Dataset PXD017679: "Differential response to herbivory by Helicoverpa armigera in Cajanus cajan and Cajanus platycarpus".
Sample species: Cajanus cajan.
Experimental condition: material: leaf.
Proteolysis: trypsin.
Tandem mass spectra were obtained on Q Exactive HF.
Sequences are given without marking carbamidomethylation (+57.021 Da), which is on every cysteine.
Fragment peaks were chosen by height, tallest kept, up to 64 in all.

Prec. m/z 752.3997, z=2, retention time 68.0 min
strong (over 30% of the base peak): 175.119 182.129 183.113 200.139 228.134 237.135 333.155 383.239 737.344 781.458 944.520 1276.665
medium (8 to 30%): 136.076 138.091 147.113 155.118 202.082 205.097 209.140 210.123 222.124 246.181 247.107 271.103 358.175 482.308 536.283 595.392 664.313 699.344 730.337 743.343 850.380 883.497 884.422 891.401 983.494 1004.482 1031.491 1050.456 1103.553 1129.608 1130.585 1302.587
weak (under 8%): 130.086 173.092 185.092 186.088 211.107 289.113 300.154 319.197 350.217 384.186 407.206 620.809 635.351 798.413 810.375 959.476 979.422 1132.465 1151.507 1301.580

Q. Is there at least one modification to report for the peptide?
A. No.

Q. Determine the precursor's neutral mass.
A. Applying (m/z − 1.00728) × 2 yields 1502.785 Da.

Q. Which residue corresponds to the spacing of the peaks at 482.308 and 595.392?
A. The residue matching the gap of 113.084 is leucine or isoleucine (L/I), residue mass 113.084.

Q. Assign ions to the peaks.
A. 147.11 is y1 +K, 246.18 is y2 +V, 383.24 is y3 +H, 482.31 is y4 +V, 595.39 is y5 +L, 781.46 is y7 +GE, 944.52 is y8 +Y, 1129.61 is y10 +GQ, 1276.67 is y11 +F, 228.13 is b2 +QV, 130.09 is y1-NH3, 210.12 is b2-H2O, 211.11 is b2-NH3, 358.18 is b3-NH3, 891.40 is b8-H2O, 1004.48 is b9-H2O, 1103.55 is b10-H2O, 620.81 is b11-H2O++, 200.14 is a2, 186.09 is internal-GQ, 205.10 is internal-FG, 209.14 is internal-VH-CO, 237.14 is internal-VH, 300.15 is internal-GEL, 333.16 is internal-FGQ, 350.22 is internal-LVH, 136.08 is Imm-Y

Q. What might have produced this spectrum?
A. {"QVFGQYGELVHVK": "99%"}

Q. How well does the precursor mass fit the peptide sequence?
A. Calc. m/z 752.4014, error -2.2 ppm.

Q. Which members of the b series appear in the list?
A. b2.